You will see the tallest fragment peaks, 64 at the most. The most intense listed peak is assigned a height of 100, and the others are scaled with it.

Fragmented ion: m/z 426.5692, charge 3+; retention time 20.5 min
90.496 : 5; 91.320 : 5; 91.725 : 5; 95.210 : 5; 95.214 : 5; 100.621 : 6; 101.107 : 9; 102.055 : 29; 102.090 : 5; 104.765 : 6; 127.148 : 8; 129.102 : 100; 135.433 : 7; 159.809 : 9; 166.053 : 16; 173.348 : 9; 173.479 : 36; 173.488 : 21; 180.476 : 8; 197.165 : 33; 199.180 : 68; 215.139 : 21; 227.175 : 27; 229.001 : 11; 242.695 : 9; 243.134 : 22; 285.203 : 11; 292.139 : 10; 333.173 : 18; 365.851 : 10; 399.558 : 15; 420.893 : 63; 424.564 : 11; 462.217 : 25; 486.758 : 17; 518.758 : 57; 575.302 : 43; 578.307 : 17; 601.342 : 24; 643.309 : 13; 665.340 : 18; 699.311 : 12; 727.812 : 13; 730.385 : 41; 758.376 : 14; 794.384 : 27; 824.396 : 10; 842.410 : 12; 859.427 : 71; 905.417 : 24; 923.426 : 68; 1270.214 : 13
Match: KLIEESQRKM(+15.99) (99%)
Calculated mass: 1276.6809 Da; Mass error: +3.8 ppm; Explained intensity: 50%; Protein: Pinin (PNN, Q9H307); Species: Homo sapiens; Measured neutral mass: 1276.686 Da; Order not fixed by the main ion series: Q7-K9
Peaks accounted for:
166.053 → y1+
578.307 → y4+
665.340 → y5+
333.173 → y5++
794.384 → y6+
923.426 → y7+
462.217 → y7++
518.758 → y8++
575.302 → y9++
601.342 → y5-CH4SO+
730.385 → y6-CH4SO+
859.427 → y7-CH4SO+
905.417 → y7-H2O+
486.758 → y8-CH4SO++
101.107 → a1+
420.893 → parent-NH3+++
102.055 → immonium E

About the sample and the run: The material is from Homo sapiens. Experimental condition: run type: fraction series; strain: SK-N-MC expressing HLA-A*02:01; material: cells; health: Ewing sarcoma; treatment: interferon gamma; dose: 100 IU/mL; time: 24 h; extract: HLA class I peptides (bb7.2 immunoprecipitation); fraction: 2. A protease was not used on the sample before the peptides were measured. The spectra come from Orbitrap Fusion, and fragmentation was by HCD.